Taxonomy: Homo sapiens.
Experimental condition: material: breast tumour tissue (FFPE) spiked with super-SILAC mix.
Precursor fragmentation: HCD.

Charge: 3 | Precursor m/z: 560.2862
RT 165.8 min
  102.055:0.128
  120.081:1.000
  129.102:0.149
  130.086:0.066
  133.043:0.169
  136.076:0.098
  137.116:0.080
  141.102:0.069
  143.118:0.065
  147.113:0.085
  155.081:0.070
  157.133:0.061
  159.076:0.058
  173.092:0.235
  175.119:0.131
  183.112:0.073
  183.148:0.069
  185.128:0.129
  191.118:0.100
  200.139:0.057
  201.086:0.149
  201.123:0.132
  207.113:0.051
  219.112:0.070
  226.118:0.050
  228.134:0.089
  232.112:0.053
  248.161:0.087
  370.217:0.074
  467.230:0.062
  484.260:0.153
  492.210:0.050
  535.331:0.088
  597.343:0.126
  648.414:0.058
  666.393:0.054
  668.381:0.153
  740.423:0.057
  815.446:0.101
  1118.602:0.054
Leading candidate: M[+15.9949]AEAFAKVFADHIGR (50%); or LVPLDYGEDDKNATK as its M+1 isotope (15%); or another sequence or form (35%)
Fragment matches (best match):
imm(E) 102.055
imm(F) 120.081
b2-CH4SO 155.081
y1 175.119